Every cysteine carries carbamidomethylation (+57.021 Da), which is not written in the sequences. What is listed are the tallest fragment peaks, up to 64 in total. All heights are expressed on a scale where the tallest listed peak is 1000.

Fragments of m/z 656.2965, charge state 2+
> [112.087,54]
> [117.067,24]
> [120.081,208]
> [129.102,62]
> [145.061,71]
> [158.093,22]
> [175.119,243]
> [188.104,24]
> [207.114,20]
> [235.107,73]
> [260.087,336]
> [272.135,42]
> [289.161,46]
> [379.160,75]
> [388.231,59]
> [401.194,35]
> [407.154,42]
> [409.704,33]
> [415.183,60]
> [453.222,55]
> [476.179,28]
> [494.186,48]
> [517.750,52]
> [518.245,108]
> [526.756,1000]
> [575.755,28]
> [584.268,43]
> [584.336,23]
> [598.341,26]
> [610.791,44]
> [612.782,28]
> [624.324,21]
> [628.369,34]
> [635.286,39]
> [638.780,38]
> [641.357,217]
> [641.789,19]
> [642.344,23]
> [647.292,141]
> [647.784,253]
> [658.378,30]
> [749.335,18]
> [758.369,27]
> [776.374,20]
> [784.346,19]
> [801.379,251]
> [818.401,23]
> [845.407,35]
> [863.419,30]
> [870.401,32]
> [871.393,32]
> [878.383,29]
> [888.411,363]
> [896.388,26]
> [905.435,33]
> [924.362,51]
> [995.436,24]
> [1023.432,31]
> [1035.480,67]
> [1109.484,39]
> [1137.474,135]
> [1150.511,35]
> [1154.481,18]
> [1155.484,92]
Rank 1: SGDFSCGGRVNR
Assignment confidence: 99%
Runners-up: none close
Molecular formula: C51H82N20O19S | Calculated monoisotopic mass: 1310.5786 Da | Explained intensity: 85% | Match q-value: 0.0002 | Protein: Low-density lipoprotein receptor (LDLR, P01130) | Organism: Homo sapiens | Neutral mass: 1310.578 Da
Fragment matches:
> [112.087,54] [immonium R-NH3]
> [117.067,24] [a2]
> [120.081,208] [immonium F]
> [129.102,62] [?]
> [145.061,71] [b2]
> [158.093,22] [y1-NH3]
> [175.119,243] [y1]
> [188.104,24] [?]
> [207.114,20] [int. FS-CO]
> [235.107,73] [int. FS]
> [260.087,336] [b3]
> [272.135,42] [y2-NH3]
> [289.161,46] [y2]
> [379.160,75] [a4]
> [388.231,59] [y3]
> [401.194,35] [y7-NH3++]
> [407.154,42] [b4]
> [409.704,33] [y7++]
> [415.183,60] [?]
> [453.222,55] [y8++]
> [476.179,28] [b5-H2O]
> [494.186,48] [b5]
> [517.750,52] [y9-H2O++]
> [518.245,108] [y9-NH3++]
> [526.756,1000] [y9++]
> [575.755,28] [y10-NH3++]
> [584.268,43] [y10++]
> [584.336,23] [?]
> [598.341,26] [?]
> [610.791,44] [?]
> [612.782,28] [y11++]
> [624.324,21] [?]
> [628.369,34] [?]
> [635.286,39] [?]
> [638.780,38] [?]
> [641.357,217] [y6-NH3]
> [641.789,19] [?]
> [642.344,23] [?]
> [647.292,141] [precursor-H2O++]
> [647.784,253] [precursor-NH3++]
> [658.378,30] [y6]
> [749.335,18] [?]
> [758.369,27] [?]
> [776.374,20] [?]
> [784.346,19] [?]
> [801.379,251] [y7-NH3]
> [818.401,23] [y7]
> [845.407,35] [?]
> [863.419,30] [?]
> [870.401,32] [?]
> [871.393,32] [?]
> [878.383,29] [?]
> [888.411,363] [y8-NH3]
> [896.388,26] [?]
> [905.435,33] [y8]
> [924.362,51] [b9]
> [995.436,24] [a10]
> [1023.432,31] [b10]
> [1035.480,67] [y9-NH3]
> [1109.484,39] [a11]
> [1137.474,135] [b11]
> [1150.511,35] [y10-NH3]
> [1154.481,18] [?]
> [1155.484,92] [?]

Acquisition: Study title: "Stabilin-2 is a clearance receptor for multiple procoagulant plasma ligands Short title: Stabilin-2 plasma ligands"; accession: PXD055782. Material from Homo sapiens was analysed. Sample conditions: material: cultured cells incubated with human plasma; treatment: human plasma and biotin (TurboID proximity labeling); extract: streptavidin pull-down of biotinylated proteins. Protease for the digest: trypsin. Acquired on Q Exactive with HCD.